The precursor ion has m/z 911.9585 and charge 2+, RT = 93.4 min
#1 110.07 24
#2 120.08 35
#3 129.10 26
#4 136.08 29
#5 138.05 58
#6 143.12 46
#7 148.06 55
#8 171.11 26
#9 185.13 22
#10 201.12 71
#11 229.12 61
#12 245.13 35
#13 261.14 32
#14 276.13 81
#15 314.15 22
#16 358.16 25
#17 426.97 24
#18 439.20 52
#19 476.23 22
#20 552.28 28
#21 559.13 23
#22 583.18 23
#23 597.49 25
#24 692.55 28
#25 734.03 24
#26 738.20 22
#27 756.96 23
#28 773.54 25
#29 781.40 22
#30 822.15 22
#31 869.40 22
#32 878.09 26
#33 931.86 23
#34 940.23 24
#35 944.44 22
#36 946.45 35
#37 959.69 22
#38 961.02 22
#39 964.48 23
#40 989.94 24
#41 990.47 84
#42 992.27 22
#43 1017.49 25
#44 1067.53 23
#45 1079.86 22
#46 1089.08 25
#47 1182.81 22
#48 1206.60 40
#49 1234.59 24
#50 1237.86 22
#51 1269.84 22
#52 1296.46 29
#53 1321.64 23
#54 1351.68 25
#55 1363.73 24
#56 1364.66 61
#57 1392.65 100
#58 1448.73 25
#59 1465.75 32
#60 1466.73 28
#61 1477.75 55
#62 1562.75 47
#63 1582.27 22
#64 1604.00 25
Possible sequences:
1) DLEPFRMTPFSAIGLE | 99%
PTMs: none
Calculated monoisotopic mass: 1821.8971 Da
Precursor mass error: +2.9 ppm
Intensity explained: 36%
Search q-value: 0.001
Source protein: Calnexin (CANX, P27824)
Species: Homo sapiens
Observed mass: 1821.902 Da
Stretches of unproven order: D1-L2, P4-T8, P9-F10, I13-G14
Fragment matches: 148.06 -> y1, 261.14 -> y2, 1465.75 -> y13, 229.12 -> b2, 358.16 -> b3, 990.47 -> b8, 1234.59 -> b10, 1321.64 -> b11, 1392.65 -> b12, 1562.75 -> b14, 1351.68 -> y12-NH3, 1448.73 -> y13-NH3, 201.12 -> a2, 1206.60 -> a10, 1364.66 -> a12, 120.08 -> imm. F

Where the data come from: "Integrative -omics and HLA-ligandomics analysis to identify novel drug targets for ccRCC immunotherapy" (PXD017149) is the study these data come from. Taxonomy: Homo sapiens. HLA class I (W6/32) and class II (Tü39, L243) peptide complexes immunoaffinity purified from tissue; peptides analysed by reversed-phase nanoLC-MS/MS on LTQ Orbitrap, five technical replicates per sample; Proteome Discoverer search, unspecific cleavage, 5% FDR. Sample conditions: material: tumor tissue; clinical group: clear cell renal cell carcinoma; extract: HLA class II peptides (Tü39 and L243 immunoprecipitation). Enzyme: none (no digestion step). How were the spectra acquired? On LTQ Orbitrap, using HCD.